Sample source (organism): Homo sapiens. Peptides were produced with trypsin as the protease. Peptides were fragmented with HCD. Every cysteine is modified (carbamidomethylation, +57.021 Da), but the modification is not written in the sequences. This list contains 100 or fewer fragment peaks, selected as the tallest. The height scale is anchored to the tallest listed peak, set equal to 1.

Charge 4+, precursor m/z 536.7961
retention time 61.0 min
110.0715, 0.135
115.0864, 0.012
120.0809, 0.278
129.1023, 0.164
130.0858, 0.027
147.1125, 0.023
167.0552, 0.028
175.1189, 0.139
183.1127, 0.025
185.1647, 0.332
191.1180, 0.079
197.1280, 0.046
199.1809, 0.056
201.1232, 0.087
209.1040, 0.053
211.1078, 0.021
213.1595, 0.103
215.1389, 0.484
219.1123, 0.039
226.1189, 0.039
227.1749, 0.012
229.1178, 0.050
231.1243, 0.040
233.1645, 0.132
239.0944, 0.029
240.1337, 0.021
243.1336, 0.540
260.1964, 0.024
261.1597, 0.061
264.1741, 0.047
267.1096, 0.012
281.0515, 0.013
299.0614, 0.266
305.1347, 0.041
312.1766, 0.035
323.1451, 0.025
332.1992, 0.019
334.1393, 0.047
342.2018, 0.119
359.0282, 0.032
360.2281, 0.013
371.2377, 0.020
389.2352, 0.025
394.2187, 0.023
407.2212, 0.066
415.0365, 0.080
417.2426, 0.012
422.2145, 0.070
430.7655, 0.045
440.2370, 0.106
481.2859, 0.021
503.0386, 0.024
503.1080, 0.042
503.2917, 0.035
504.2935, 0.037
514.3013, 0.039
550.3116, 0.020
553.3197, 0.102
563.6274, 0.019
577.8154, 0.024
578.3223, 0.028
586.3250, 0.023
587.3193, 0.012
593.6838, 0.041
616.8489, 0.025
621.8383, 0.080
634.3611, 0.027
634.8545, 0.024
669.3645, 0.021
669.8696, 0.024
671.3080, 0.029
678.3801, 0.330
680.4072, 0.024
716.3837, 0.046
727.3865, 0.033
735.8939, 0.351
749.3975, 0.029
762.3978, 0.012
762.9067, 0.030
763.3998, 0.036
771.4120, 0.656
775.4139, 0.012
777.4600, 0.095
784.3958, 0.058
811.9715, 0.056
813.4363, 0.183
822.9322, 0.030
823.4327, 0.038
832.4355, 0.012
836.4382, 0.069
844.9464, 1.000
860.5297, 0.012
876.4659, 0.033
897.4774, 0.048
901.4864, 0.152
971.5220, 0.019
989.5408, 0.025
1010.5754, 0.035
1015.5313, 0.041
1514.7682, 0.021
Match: LEVIFADLARRKDDAQQR
Chance of being right: 60%
Other candidates: something else, 40%
Observed mass: 2143.155 Da
Peak identities: 120.0809 is immonium F, 175.1189 is y1, 215.1389 is a2, 243.1336 is b2, 332.1992 is internal IFA, 334.1393 is internal FAD, 342.2018 is b3, 360.2281 is internal VIF, 577.8154 is y9-H2O^2, 578.3223 is y9-H2O^2 isotope, 634.3611 is b11-NH3^2, 669.8696 is y11-H2O^2, 727.3865 is y12-H2O^2, 762.9067 is y13-H2O^2, 763.3998 is y13-NH3^2, 813.4363 is b14-NH3^2, 836.4382 is y14-H2O^2, 901.4864 is b8